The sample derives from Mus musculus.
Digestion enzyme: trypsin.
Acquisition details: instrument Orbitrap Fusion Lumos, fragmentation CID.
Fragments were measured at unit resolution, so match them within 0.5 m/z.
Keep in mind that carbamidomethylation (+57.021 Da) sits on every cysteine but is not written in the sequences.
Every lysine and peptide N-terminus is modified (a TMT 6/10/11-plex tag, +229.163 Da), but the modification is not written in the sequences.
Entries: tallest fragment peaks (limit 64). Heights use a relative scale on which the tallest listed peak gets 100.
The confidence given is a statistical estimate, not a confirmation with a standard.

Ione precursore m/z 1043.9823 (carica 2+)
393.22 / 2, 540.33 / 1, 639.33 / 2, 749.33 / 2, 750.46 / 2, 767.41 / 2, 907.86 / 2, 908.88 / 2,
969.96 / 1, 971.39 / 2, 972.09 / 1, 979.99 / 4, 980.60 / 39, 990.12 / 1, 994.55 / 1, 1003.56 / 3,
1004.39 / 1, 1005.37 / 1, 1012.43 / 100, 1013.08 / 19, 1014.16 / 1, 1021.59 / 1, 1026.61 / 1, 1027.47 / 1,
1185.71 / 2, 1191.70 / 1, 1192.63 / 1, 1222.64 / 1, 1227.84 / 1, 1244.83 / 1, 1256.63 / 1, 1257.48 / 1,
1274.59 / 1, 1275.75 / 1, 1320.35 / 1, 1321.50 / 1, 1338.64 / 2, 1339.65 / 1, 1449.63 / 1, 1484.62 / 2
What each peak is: 971.39 b6
First choice: YFVQGM(+15.99)GYM(+15.99)PSASMTR
Reliability: strong, 90%
PTMs: oxidation on M6 and oxidation on M9
Monoisotopic mass: 2085.9525 Da
Mass error: -1.2 ppm
Matched intensity: 1%
Source protein: Protein NDRG1 (Ndrg1, Q62433)
Position in protein: 307-322
Taxon: Mus musculus
Neutral mass: 2085.950 Da
Residues whose order the peaks leave open: Y1-M6, G7-R16